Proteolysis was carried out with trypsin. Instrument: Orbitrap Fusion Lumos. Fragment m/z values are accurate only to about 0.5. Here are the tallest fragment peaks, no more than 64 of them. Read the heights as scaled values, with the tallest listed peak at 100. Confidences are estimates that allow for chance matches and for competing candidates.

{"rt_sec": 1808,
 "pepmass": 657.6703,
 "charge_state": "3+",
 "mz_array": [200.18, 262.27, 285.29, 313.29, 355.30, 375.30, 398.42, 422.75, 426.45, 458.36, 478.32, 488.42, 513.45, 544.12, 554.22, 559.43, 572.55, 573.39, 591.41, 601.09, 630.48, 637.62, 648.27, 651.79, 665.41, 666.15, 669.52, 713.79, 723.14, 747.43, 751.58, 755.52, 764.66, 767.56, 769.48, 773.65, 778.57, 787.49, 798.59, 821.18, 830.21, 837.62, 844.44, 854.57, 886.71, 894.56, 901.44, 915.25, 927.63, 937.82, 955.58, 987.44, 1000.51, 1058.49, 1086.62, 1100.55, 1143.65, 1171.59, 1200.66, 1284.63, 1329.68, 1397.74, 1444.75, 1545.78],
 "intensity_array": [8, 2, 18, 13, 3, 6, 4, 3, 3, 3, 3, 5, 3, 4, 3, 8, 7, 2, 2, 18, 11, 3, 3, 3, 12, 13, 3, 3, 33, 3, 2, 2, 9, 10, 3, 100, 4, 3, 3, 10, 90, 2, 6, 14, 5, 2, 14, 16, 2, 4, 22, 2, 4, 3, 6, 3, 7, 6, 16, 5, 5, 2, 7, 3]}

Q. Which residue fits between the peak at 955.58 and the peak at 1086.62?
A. A residue mass of 131.04, that of methionine (M), matches the observed gap of 131.04.

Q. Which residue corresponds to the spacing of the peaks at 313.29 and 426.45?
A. The gap comes to 113.16. The residue that fits is leucine or isoleucine (L/I), residue mass 113.08.

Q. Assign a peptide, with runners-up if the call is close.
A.
  AAGIITDEGGMTSHAAIISR, probability 99%

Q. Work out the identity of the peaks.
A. y2 262.27 | y3 375.30 | y4 488.42 | y5 559.43 | y6 630.48 | y7 767.56 | y8 854.57 | y9 955.58 | y9(2+) 478.32 | y10 1086.62 | y11 1143.65 | y11(2+) 572.55 | y12 1200.66 | y12(2+) 601.09 | y13 1329.68 | y13(2+) 665.41 | y14 1444.75 | y14(2+) 723.14 | y15 1545.78 | y15(2+) 773.65 | y16(2+) 830.21 | y17(2+) 886.71 | y18(2+) 915.25 | b3 200.18 | b4 313.29 | b5 426.45 | y8-NH3 837.62 | y15-H2O(2+) 764.66 | y16-H2O(2+) 821.18 | a4 285.29

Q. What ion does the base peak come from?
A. That peak, m/z 773.65, is y15(2+): the last 15 residues (TDEGGMTSHAAIISR), charge 2+.

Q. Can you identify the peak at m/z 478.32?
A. m/z 478.32 is identified as y9(2+), representing the last 9 residues (TSHAAIISR), charge 2+.

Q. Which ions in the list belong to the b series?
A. b3, b4 and b5.

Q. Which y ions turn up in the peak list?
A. y2, y3, y4, y5, y6, y7, y8, y9, y10, y11, y12, y13, y14, y15, y16, y17 and y18.